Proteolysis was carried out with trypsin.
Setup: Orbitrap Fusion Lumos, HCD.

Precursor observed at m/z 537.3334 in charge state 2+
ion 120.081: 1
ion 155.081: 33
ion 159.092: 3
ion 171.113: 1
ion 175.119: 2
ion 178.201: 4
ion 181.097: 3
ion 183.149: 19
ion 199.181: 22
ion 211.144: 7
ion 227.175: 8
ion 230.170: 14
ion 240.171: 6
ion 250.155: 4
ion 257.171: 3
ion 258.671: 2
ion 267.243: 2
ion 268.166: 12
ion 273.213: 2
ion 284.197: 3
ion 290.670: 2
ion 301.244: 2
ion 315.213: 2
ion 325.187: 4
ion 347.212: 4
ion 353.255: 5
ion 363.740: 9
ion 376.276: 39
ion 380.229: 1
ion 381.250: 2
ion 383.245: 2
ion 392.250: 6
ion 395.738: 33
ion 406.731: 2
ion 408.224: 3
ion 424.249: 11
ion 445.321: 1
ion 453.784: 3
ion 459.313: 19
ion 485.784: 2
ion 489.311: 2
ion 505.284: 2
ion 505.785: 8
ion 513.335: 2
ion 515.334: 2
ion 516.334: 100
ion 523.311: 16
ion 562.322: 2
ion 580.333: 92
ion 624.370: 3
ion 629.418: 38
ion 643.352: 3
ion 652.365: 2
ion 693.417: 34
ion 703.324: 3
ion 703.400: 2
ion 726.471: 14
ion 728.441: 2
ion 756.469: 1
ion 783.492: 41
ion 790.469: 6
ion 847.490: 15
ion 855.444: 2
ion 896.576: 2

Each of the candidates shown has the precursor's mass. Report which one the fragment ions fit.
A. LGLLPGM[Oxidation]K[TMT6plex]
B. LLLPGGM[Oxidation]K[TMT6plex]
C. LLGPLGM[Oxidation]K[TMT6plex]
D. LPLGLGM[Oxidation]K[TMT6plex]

It's C: LLGPLGM[Oxidation]K[TMT6plex]. A count of matched b and y ions gives 7 for A, 6 for B, 12 for C and 7 for D.

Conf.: 99%
Assignments: {"376.276": "y1+", "523.311": "y2+", "580.333": "y3+", "693.417": "y4+", "347.212": "y4++", "790.469": "y5+", "395.738": "y5++", "847.490": "y6+", "424.249": "y6++", "227.175": "b2+", "284.197": "b3+", "381.250": "b4+", "459.313": "y2-CH4SO+", "516.334": "y3-CH4SO+", "562.322": "y3-H2O+", "629.418": "y4-CH4SO+", "315.213": "y4-CH4SO++", "726.471": "y5-CH4SO+", "363.740": "y5-CH4SO++", "783.492": "y6-CH4SO+", "392.250": "y6-CH4SO++", "896.576": "y7-CH4SO+", "199.181": "a2+", "353.255": "a4+", "155.081": "internal-GP", "171.113": "internal-LG", "183.149": "internal-PL-CO", "211.144": "internal-PL", "268.166": "internal-LGP", "325.187": "internal-GPLG", "230.170": "intact tag"}